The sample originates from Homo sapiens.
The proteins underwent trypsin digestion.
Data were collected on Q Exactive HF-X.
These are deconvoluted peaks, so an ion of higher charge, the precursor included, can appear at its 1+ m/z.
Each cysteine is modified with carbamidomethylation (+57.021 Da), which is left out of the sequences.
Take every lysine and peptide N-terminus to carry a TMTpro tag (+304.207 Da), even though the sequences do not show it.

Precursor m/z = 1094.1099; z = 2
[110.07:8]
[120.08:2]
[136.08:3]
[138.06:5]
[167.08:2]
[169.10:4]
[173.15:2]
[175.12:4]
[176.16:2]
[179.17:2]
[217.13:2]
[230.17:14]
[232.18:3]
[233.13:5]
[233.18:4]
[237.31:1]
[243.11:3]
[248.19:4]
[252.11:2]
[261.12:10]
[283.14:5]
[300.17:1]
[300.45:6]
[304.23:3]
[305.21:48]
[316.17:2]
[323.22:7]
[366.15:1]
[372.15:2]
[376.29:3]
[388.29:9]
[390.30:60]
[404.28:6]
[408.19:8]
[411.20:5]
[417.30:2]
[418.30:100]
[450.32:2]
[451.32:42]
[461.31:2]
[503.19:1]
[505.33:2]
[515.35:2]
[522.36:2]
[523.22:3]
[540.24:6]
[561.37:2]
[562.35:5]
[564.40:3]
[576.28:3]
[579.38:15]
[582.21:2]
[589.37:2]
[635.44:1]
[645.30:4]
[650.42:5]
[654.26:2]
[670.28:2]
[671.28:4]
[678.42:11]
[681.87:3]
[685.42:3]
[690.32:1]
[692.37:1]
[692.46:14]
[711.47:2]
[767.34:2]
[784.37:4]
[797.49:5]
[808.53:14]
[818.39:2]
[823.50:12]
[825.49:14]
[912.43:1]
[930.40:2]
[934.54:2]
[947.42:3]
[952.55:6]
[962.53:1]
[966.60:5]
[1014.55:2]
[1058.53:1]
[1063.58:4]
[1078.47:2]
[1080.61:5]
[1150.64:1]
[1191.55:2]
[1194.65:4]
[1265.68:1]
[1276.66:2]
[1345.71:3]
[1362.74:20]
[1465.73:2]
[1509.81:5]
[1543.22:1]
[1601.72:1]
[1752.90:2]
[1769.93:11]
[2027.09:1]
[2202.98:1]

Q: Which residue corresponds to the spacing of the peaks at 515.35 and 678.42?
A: Taking the difference yields 163.07, in agreement with tyrosine (Y), residue mass 163.06.

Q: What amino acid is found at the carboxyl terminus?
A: Lysine, written K.

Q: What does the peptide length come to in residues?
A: 13 residues in total.

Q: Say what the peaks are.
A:
120.08: imm. F
136.08: imm. Y
169.10: PA internal
233.13: PY-CO internal
243.11: NQ internal
261.12: PY internal
283.14: PAN internal
305.21: intact tag
316.17: FPA internal
372.15: NQE internal
390.30: a1
408.19: PYF internal
411.20: PANQ internal
418.30: b1
451.32: y1
503.19: NQEM internal
515.35: b2
540.24: PANQE internal
561.37: y2-H2O
562.35: y2-NH3
576.28: PYFPA internal
579.38: y2
650.42: a3
671.28: PANQEM internal
678.42: b3
681.87: y9²⁺
690.32: PYFPAN internal
692.46: y3
797.49: a4
823.50: y4
825.49: b4
934.54: y5-H2O
952.55: y5
1063.58: y6-NH3
1080.61: y6
1194.65: y7
1265.68: y8
1345.71: y9-NH3
1362.74: y9
1509.81: y10
1752.90: y12-NH3
1769.93: y12

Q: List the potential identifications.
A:
1. IPYFPANQEMLQK [near certain, 99%]

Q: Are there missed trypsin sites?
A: No missed cleavages.

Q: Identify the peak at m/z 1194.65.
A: Ion y7 is the peak at m/z 1194.65: the last 7 residues (NQEMLQK), charge 1+.